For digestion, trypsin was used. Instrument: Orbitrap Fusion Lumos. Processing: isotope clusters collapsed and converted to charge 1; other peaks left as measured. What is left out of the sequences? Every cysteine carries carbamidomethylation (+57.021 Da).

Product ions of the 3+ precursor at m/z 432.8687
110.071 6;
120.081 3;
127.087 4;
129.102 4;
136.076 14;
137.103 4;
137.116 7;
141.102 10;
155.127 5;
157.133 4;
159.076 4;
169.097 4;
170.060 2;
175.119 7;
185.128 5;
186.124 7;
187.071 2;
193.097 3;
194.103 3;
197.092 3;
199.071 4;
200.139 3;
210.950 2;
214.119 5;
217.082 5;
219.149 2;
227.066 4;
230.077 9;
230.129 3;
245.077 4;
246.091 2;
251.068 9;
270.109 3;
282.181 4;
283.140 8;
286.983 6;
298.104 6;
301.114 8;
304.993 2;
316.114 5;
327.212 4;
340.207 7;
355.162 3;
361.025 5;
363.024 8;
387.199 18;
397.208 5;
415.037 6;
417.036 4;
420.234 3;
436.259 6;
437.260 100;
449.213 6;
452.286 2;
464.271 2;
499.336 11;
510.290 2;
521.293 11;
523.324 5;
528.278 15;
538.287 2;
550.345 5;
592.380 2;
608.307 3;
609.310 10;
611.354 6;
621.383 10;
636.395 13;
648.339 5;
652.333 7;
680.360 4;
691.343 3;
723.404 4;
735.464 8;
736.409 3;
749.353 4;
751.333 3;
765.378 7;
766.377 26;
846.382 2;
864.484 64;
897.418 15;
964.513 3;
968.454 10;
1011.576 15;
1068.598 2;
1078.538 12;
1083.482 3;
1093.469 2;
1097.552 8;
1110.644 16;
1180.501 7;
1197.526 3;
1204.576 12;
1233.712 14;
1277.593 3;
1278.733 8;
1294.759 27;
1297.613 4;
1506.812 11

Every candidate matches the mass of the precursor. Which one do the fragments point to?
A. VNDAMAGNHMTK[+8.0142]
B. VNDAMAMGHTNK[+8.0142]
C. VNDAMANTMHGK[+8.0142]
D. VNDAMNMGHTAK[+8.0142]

Best fit: D

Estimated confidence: very high, 99%
Marked peaks: 110.071: Imm-H; 137.116: y1-H2O; 155.127: y1; 186.124: a2; 197.092: b2-NH3; 214.119: b2; 327.212: y3; 449.213: y8++; 464.271: y4; 521.293: y5; 652.333: y6; 749.353: y7-NH3; 766.377: y7; 897.418: y8; 968.454: y9; 1083.482: y10; 1180.501: y11-NH3; 1197.526: y11